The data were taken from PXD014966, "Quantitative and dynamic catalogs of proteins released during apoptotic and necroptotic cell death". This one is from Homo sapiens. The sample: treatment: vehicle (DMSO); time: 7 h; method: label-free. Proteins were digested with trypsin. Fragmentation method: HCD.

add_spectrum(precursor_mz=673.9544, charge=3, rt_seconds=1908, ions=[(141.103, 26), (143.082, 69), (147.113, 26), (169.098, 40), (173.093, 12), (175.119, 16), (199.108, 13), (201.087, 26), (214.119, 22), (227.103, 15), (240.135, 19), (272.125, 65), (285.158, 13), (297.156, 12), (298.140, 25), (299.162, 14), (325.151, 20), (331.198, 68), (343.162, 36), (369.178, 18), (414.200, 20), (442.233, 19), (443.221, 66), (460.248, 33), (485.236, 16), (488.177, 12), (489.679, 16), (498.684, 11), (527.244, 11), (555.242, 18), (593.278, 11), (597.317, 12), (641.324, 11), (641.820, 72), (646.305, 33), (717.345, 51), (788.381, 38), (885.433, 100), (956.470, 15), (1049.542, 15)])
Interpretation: AAEAAAAPAESAAPAAGEEPSK with an iron(III) ion in place of three protons (+52.911 Da) (unlocalised) [probable]
Precursor neutral mass: 2018.841 Da
Peak labels: 885.433 y9, 143.082 b2, 331.198 y3, 443.221 y9^2, 272.125 b3, 717.345 y7, 169.098 internal AP, 788.381 y8, 343.162 b4, 646.305 y6, 141.103 internal AP-28, 201.087 internal AE, 147.113 y1, 214.119 internal AAA, 325.151 b4-18, 414.200 b5, 240.135 internal AAP, 442.233 y4-18, 555.242 internal PAAGEE, 485.236 b6, 227.103 internal EP, 956.470 y10, 285.158 internal AAAA, 199.108 internal EP-28, 297.156 internal PAAG, 173.093 internal AE-28